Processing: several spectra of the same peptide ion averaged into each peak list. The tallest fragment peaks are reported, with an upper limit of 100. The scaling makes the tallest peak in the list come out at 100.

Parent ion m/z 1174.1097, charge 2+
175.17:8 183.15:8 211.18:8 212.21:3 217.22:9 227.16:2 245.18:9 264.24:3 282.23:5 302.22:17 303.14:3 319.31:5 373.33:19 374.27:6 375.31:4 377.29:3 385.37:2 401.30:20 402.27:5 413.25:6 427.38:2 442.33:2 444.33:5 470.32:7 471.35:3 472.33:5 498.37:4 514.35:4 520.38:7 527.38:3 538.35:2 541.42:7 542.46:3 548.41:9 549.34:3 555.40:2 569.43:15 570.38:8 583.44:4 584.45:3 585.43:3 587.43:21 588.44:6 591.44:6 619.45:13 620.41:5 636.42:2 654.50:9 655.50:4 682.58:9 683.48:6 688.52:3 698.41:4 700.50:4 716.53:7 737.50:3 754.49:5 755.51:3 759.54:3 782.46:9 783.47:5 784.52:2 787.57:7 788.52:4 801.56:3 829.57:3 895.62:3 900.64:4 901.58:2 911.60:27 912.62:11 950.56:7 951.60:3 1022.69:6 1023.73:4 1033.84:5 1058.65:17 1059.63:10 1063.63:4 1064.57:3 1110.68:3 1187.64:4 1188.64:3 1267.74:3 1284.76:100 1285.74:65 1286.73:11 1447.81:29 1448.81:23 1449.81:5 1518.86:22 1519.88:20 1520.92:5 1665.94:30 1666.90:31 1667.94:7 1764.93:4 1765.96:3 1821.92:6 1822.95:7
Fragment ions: 175.17 -> y1, 377.29 -> y3, 587.43 -> y5, 700.50 -> y6, 911.60 -> y8, 1058.65 -> y9, 1187.64 -> y10, 1284.76 -> y11, 1447.81 -> y12, 1518.86 -> y13, 1665.94 -> y14, 1764.93 -> y15, 1821.92 -> y16, 211.18 -> b2, 282.23 -> b3, 583.44 -> b6, 682.58 -> b7, 829.57 -> b8, 900.64 -> b9, 1063.63 -> b10, 472.33 -> y4-H2O, 569.43 -> y5-H2O, 1267.74 -> y11-NH3, 264.24 -> b3-H2O, 183.15 -> a2, 498.37 -> a5, 555.40 -> a6, 654.50 -> a7, 801.56 -> a8, 588.44 -> y5 13C, 901.58 -> b9 13C, 912.62 -> y8 13C, 1059.63 -> y9 13C, 1064.57 -> b10 13C, 1188.64 -> y10 13C, 1285.74 -> y11 13C, 1448.81 -> y12 13C, 1519.88 -> y13 13C, 1666.90 -> y14 13C, 1765.96 -> y15 13C, 1822.95 -> y16 13C
ID: LPAPFGVFAYPEFPNLPLSDR
Chance of being right: 99%
Other possibilities: none
Mods: none
Calculated mass: 2346.2049 Da
Intensity explained: 62%

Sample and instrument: Organism of origin: Zea mays. Precursors were fragmented using HCD. Fragment tolerance: 0.5 m/z.